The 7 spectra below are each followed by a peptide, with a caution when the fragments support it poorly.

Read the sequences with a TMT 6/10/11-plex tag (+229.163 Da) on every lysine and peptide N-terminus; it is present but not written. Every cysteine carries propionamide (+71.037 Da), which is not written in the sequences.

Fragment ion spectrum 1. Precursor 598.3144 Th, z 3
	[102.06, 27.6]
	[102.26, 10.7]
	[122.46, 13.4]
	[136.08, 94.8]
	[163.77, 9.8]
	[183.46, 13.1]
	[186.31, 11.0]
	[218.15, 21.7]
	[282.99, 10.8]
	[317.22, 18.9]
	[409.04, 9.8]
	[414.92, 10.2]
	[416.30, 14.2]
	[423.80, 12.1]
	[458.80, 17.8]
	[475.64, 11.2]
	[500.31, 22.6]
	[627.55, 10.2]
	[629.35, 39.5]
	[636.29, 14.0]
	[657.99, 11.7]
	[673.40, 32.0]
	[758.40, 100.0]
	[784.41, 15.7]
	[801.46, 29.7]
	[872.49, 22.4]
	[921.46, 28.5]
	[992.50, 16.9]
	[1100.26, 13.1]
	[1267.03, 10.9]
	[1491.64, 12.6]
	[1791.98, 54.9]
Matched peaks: nothing assigned
Leading candidate: not identified

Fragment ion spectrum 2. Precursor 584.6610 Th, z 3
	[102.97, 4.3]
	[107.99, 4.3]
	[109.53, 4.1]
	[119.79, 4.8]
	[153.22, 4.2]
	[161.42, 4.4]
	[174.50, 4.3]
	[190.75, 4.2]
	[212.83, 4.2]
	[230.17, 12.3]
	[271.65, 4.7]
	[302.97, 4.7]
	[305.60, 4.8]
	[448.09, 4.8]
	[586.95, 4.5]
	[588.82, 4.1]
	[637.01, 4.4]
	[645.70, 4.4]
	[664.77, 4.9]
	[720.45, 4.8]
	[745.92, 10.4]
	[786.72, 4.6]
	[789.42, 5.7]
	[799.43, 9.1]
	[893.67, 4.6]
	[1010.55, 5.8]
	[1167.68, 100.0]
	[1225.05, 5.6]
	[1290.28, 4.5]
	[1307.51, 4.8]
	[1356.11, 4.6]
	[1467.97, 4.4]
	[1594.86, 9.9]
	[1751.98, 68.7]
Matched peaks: nothing assigned
Leading candidate: not identified

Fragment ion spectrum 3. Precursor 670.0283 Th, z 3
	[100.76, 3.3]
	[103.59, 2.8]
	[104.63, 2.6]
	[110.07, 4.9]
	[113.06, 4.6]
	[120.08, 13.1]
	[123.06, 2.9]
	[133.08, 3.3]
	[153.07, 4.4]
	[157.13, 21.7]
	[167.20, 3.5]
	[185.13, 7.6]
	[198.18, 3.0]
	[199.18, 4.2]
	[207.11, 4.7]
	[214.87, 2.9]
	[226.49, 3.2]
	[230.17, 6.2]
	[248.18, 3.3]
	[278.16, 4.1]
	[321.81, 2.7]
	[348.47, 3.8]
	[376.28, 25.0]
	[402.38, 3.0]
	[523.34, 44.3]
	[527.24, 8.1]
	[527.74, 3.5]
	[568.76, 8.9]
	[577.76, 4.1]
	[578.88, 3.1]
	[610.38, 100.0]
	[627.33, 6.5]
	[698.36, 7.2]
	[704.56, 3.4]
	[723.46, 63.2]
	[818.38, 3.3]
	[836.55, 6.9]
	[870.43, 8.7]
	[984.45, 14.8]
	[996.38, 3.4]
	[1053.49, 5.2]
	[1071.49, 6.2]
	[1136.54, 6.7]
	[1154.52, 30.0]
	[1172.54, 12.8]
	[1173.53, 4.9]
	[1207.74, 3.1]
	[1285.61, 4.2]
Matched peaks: nothing assigned
Leading candidate: no peptide assigned

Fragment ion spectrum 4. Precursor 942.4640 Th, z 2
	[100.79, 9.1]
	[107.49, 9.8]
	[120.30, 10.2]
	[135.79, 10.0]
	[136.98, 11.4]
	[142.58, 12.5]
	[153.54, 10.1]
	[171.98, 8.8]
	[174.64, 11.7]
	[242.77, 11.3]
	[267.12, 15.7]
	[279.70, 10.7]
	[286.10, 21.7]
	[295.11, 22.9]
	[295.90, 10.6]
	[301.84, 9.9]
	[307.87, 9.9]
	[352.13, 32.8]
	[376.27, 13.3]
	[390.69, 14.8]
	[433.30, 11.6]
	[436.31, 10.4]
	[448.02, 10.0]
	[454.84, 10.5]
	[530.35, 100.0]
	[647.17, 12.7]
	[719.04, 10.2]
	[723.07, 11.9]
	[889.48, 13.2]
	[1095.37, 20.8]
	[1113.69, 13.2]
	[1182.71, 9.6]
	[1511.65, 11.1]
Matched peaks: nothing assigned
Leading candidate: no reliable match

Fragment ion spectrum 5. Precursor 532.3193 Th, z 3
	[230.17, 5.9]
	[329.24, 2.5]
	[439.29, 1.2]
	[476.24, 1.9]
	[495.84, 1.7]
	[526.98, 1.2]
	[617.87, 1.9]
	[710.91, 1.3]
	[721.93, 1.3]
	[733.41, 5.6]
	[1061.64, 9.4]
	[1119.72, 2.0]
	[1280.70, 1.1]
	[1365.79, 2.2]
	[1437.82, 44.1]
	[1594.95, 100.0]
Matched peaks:
1119.72: y7
617.87: y8(2+)
476.24: b2
710.91: b8(2+)
1594.95: precursor
230.17: whole tag
Leading candidate: MDLLKITM[Oxidation]R (prob. 70%)

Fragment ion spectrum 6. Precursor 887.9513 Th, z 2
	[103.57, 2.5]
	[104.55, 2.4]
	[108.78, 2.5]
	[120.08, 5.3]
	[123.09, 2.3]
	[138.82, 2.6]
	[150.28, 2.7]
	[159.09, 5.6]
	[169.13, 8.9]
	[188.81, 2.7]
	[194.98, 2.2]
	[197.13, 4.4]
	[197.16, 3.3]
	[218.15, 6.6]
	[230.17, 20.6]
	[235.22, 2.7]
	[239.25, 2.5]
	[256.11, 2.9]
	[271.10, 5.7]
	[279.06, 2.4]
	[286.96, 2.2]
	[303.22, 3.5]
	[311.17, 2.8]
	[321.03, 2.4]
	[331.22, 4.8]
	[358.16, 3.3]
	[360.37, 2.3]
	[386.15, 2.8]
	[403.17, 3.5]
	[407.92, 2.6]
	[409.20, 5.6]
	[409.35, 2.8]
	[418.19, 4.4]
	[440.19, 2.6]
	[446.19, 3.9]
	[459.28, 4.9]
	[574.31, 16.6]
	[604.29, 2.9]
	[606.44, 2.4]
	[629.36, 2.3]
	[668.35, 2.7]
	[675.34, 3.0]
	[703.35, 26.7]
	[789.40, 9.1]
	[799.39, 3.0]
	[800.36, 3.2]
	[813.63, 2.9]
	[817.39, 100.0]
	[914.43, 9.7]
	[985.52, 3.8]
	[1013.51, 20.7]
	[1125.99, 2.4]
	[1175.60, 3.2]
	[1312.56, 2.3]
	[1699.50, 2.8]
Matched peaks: nothing assigned
Leading candidate: unassigned

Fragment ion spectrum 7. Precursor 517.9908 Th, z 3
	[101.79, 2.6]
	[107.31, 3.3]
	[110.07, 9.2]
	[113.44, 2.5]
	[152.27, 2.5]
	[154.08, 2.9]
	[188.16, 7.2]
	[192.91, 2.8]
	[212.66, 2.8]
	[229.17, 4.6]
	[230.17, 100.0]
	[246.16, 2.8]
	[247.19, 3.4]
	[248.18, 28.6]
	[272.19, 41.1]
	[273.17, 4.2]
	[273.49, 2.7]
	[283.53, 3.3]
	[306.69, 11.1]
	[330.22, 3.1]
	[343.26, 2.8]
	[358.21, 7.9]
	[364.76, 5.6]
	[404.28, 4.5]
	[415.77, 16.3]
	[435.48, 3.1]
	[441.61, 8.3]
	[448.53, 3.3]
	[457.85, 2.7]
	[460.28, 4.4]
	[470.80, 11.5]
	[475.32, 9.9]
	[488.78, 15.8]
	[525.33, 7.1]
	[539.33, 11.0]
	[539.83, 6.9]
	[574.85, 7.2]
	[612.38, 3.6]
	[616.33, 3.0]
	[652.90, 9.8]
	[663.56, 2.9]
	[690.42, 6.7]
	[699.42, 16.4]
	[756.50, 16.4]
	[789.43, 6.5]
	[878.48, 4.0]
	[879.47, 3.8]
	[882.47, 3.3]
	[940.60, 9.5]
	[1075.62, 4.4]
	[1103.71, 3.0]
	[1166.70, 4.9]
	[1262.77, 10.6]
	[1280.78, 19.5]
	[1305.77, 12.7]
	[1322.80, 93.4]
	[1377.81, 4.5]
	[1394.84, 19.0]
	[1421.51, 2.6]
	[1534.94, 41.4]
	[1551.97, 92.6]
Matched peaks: nothing assigned
Leading candidate: no peptide assigned

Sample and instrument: Derived from Mus musculus. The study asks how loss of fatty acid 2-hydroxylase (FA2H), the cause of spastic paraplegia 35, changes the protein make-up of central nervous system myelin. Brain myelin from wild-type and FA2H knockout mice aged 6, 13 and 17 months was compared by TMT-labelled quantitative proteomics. Myelin purified from brain by sucrose gradient; acetone precipitation, DTT reduction, acrylamide alkylation, trypsin digestion, TMTsixplex labelling, OFFGEL fractionation (12 fractions), StageTip desalting; Easy-nLC C18 60 min gradient, Orbitrap Velos HCD top10. Digested with trypsin. Data acquired on LTQ Orbitrap Velos. Multiply charged fragments may be listed at their singly charged m/z, since the data were charge-deconvoluted.